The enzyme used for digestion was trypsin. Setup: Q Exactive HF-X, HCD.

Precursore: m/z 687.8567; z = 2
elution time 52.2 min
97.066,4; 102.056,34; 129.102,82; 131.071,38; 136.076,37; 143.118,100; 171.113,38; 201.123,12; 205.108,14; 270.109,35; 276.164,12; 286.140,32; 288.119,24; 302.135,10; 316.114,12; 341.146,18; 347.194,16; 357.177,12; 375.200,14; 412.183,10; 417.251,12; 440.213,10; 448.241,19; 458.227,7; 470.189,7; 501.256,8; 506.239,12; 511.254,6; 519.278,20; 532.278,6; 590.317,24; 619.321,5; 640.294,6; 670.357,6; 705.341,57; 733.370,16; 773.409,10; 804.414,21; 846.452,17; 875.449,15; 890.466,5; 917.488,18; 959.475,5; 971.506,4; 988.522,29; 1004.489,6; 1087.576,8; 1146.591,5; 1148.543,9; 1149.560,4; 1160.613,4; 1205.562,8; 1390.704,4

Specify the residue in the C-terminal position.
The residue is lysine (K).

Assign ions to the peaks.
y3 +NNK at 375.20 | y4 +M at 506.24 | y5 +I at 619.32 | y6 +N at 733.37 | y7 +I at 846.45 | y8 +A at 917.49 | y9 +A at 988.52 | y10 +V at 1087.58 | b3 +ASE at 288.12 | b5 +VA at 458.23 | y1-H2O at 129.10 | y9-NH3 at 971.51 | b3-H2O at 270.11 | b5-H2O at 440.21 | b6-H2O at 511.25 | immonium E at 102.06

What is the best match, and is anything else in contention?
ASEVAAINIMNNK (confidence 99%)

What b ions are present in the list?
b3 and b5.

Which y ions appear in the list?
y3, y4, y5, y6, y7, y8, y9 and y10.

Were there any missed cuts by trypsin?
No missed cleavages.